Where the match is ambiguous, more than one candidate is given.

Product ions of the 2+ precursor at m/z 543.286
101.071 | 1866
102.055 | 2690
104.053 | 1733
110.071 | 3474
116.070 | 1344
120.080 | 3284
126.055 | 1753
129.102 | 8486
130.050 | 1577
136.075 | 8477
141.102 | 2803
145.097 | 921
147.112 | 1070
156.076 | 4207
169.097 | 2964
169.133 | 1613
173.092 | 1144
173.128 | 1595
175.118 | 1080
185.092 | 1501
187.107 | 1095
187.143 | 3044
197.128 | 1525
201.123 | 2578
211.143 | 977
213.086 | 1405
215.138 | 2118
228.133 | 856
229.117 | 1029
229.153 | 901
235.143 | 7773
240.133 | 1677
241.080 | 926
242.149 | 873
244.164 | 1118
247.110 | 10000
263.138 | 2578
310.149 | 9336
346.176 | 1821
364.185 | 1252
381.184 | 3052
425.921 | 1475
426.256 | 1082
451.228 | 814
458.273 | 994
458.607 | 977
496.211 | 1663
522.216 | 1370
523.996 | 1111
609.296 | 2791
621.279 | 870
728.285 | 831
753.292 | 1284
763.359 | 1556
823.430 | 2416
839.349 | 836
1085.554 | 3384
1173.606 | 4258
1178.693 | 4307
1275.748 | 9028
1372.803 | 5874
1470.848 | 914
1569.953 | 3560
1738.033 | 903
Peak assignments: y3 = 310.149 | immonium Y = 136.075 | a2 = 235.143 | y1 = 156.076 | immonium H = 110.071 | p = 1085.554 | y4 = 381.184 | y6 = 609.296 | b2 = 263.138 | y8 = 823.430 | b3-H2O = 346.176 | y5 = 496.211 | b3 = 364.185
Likeliest peptide: YVTIIDAPGH [99%]
PTMs: none; Explained intensity: 32%; Bond coverage: 7 of 9; Protein match: Elongation factor 1-alpha 1 (Eef1a1, P10126); Species: Mus musculus; Precursor neutral mass: 1084.557 Da; Order not shown by the fragments: Y1-V2, P8-G9

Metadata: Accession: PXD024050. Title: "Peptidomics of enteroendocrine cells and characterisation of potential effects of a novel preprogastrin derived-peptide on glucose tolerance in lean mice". The sample was sourced from Mus musculus. Digestion enzyme: none used. Acquired on Q Exactive.